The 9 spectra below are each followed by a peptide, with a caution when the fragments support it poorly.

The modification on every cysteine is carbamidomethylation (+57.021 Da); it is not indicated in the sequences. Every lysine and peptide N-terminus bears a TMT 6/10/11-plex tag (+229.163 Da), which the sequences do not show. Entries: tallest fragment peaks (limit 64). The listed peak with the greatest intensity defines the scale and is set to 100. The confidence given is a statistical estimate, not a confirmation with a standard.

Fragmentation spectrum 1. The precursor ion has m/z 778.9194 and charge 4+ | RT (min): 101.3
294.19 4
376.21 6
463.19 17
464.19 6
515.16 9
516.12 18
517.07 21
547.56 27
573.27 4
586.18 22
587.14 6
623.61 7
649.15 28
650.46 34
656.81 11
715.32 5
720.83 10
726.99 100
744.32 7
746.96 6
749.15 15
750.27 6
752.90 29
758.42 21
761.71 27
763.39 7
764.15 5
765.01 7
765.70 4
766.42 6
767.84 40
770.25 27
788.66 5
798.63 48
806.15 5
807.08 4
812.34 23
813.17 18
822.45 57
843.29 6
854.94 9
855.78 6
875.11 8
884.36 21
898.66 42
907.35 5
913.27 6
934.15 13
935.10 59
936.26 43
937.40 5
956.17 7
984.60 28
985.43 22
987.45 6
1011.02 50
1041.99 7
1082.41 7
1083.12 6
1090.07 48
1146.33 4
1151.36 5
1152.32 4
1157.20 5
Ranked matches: unknown

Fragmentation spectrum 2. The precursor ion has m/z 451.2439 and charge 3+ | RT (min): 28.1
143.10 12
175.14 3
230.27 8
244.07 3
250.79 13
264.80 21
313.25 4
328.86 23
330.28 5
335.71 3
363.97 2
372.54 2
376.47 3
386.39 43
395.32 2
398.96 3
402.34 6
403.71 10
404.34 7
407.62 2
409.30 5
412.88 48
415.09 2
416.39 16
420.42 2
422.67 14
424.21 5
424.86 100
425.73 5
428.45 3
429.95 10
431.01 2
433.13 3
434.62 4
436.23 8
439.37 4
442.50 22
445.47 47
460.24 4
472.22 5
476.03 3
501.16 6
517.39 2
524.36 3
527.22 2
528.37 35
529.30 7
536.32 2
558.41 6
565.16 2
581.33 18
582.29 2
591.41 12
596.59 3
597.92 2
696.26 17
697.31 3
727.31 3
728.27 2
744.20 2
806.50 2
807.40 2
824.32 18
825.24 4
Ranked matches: no reliable match

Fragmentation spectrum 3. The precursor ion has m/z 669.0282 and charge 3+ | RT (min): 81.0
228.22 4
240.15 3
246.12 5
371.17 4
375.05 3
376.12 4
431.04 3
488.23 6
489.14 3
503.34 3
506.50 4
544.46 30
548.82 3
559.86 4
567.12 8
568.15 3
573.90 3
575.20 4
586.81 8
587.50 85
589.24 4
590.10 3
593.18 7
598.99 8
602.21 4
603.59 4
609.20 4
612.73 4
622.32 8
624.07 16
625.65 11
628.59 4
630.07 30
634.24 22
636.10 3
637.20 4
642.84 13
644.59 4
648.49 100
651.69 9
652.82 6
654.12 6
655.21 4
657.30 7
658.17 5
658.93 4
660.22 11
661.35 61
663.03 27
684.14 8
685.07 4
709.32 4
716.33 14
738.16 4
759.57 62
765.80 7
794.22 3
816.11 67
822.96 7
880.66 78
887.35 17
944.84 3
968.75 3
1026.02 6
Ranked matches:
1. KEDCSATAPVLEQV [0.85]
PTMs: only the fixed ones; Bond coverage: 6 of 13
Assigned peaks:
246.12  y2
375.05  y3
488.23  y4
489.14  y4 isotope
587.50  b1 or y5
625.65  b7++
661.35  b8++
663.03  precursor-H2O+++
684.14  y6
685.07  y6 isotope
716.33  b2
759.57  b10++
816.11  b11++
880.66  b12++

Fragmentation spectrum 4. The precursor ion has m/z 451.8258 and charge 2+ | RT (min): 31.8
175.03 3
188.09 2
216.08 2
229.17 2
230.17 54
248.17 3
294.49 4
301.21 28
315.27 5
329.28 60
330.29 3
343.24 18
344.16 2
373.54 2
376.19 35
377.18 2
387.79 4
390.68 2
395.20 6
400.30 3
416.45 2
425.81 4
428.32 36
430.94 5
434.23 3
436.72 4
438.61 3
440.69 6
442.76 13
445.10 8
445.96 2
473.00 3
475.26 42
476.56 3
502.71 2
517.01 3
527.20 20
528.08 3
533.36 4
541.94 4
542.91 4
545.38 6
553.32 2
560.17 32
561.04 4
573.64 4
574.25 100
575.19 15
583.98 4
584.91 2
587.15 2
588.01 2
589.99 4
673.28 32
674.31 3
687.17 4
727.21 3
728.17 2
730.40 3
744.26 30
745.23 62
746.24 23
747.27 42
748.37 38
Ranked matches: unidentified

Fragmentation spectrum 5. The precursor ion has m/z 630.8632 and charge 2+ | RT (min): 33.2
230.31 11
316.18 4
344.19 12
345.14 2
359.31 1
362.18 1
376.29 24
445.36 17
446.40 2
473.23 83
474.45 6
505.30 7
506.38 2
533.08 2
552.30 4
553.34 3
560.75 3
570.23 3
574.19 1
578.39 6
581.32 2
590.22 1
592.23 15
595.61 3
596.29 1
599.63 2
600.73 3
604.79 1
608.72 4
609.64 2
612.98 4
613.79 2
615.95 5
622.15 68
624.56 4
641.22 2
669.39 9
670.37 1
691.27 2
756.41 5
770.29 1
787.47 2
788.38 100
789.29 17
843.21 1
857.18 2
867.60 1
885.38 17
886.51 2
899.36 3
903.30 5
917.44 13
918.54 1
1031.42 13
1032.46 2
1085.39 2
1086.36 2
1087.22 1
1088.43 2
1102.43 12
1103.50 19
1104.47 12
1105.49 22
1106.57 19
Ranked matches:
1. NEPVSEK [0.95]
PTMs: only the fixed ones; Bond coverage: 6 of 6
Assigned peaks:
316.18  a1
344.19  b1
376.29  y1
445.36  a2
473.23  b2
505.30  y2
506.38  y2 isotope
552.30  b3-H2O
570.23  b3
592.23  y3
622.15  precursor-H2O++
669.39  b4
670.37  b4 isotope
691.27  y4
756.41  b5
788.38  y5
789.29  y5 isotope
885.38  b6
886.51  b6 isotope
917.44  y6
918.54  y6 isotope

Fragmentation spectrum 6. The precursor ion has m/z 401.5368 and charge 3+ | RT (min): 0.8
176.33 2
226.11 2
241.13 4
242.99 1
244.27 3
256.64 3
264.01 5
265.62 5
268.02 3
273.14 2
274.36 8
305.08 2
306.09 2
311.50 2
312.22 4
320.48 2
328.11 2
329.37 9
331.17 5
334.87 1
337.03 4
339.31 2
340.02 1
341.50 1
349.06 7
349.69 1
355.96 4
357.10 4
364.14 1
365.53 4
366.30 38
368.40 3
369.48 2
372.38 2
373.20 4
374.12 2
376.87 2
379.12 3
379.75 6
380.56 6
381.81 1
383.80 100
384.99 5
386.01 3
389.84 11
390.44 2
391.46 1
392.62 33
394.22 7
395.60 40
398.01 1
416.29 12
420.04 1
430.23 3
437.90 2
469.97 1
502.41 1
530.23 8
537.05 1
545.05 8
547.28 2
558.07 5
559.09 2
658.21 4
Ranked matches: none found

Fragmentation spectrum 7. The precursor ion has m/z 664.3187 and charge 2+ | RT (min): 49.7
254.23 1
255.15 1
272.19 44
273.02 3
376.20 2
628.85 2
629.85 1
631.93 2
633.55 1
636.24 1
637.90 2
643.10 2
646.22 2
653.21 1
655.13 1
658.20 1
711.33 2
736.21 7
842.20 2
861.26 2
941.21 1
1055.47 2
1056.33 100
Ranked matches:
1. AFCGFEDPR [0.35]
Assigned peaks:
272.19  y2
1056.33  b7

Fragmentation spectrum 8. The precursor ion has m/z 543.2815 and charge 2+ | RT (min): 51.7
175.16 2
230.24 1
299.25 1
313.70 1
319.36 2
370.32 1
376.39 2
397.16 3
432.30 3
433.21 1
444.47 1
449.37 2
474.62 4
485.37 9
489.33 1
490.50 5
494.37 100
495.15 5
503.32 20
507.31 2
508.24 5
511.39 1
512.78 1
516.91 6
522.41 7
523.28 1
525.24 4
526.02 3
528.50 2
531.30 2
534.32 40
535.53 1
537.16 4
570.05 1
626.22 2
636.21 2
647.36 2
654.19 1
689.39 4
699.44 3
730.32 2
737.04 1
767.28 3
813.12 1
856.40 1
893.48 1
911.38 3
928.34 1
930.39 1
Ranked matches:
1. S[Phospho]GSIIGSR [0.35]
Assigned peaks:
319.36  y3
397.16  b1
432.30  y4
433.21  y4 isotope
494.37  precursor-H3PO4++
534.32  precursor-H2O++
636.21  b4-H2O
689.39  y7
767.28  b5
911.38  b7

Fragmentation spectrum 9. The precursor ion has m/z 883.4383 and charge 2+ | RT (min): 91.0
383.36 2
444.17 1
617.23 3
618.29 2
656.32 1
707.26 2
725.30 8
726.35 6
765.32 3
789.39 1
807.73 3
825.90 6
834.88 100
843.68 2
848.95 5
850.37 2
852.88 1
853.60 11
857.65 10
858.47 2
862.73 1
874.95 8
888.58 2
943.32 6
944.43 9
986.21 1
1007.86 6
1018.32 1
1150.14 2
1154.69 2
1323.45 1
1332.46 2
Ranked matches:
1. VDIVS[Phospho]PGGDNAGSLR [0.70]
Assigned peaks:
444.17  b2
617.23  y6
656.32  b4
725.30  b5-H3PO4
834.88  precursor-H3PO4++
943.32  y10

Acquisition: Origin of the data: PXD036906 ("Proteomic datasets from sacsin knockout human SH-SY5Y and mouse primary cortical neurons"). organism=Mus musculus. Lysates acetone precipitated, reduced, alkylated, trypsin digested, TMT labelled and mixed, high pH reversed-phase fractionated into 24 concatenated fractions; nanoLC C18 on Orbitrap Fusion Lumos in SPS-MS3 mode. The protease here was trypsin. Peptide fragmentation: CID. Fragments were measured at unit resolution, so match them within 0.5 m/z.